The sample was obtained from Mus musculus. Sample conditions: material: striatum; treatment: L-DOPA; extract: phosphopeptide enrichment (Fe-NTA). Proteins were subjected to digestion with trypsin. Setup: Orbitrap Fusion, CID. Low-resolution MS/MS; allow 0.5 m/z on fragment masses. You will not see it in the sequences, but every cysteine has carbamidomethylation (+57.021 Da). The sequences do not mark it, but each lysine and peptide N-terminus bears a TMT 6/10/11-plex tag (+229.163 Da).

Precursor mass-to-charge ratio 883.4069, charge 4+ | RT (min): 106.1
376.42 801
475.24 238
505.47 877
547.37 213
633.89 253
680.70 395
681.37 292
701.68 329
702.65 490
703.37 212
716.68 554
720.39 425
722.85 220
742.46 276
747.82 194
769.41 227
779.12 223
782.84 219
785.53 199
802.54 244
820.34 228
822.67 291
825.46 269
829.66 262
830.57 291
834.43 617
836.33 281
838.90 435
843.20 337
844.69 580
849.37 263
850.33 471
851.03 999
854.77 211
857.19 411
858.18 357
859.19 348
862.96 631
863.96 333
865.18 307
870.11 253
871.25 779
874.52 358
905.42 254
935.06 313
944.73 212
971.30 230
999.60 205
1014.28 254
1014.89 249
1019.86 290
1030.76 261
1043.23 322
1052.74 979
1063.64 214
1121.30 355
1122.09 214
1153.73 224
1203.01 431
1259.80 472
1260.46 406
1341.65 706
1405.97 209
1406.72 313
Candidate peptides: {"AYQKPENAAGS(+79.97)PDEEDYDYESQEK": "80%", "AYQKPENAAGSPDEEDY(+79.97)DYESQEK": "10%"}
Protein's organism: Mus musculus
Peak labels (best match): 376.42 [y1]; 505.47 [y2]; 720.39 [y4]; 849.37 [y5]; 681.37 [b8++]; 716.68 [b9++]; 1063.64 [b15++]; 1121.30 [b16++]; 1203.01 [b17++]; 1260.46 [b18++]; 1341.65 [b19++]; 1014.89 [b15-H3PO4++]; 1153.73 [b17-H3PO4++]; 703.37 [y9++ or y4-NH3]; 1405.97 [y9 or b20++]